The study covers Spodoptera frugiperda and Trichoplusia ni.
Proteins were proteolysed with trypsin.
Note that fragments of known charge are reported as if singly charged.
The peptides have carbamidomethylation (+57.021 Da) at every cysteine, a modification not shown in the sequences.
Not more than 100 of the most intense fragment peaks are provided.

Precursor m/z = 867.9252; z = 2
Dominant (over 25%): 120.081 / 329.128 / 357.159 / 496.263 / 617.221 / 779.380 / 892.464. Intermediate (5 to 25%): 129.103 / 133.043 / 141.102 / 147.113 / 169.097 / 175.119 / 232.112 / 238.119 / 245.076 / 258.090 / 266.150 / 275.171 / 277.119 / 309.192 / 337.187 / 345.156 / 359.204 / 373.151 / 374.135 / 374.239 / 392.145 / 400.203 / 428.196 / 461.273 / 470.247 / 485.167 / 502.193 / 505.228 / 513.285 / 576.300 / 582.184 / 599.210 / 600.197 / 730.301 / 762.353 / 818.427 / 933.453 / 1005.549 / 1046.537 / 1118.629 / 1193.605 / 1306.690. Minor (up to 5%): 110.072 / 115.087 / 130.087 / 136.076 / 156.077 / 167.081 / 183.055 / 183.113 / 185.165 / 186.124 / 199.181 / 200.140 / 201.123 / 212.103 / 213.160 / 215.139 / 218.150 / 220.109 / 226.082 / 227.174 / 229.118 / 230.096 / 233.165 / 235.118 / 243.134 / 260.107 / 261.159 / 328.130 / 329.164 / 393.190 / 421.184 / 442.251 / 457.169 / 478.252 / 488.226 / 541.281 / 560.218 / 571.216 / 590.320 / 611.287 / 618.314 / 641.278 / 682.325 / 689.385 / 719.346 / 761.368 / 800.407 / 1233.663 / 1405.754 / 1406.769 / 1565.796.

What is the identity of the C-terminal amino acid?
Arginine, i.e. R.

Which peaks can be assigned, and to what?
175.119 = y1 +R, 359.204 = y3 +PS, 496.263 = y4 +H, 611.287 = y5 +D, 682.325 = y6 +A, 779.380 = y7 +P, 892.464 = y8 +I, 1005.549 = y9 +L, 1118.629 = y10 +L, 1233.663 = y11 +D, 226.082 = b2 +[Gln->pyro-Glu]-QN, 373.151 = b3 +F, 502.193 = b4 +E, 617.221 = b5 +D, 730.301 = b6 +L, 478.252 = y4-H2O, 761.368 = y7-H2O, 762.353 = y7-NH3, 485.167 = b4-NH3, 599.210 = b5-H2O, 600.197 = b5-NH3, 345.156 = a3, 141.102 = int(PA-CO), 169.097 = int(PA), 199.181 = int(LL-CO), 201.123 = int(DL-CO), 227.174 = int(LL), 229.118 = int(DL), 235.118 = int(HP), 245.076 = int(ED), 277.119 = int(FE), 374.135 = int(FED-H2O), 392.145 = int(FED), 421.184 = int(PADH), 505.228 = int(FEDL), 110.072 = imm(H), 120.081 = imm(F)

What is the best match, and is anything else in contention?
[Gln->pyro-Glu]-QNFEDLLIPADHPSR
How sure: 99%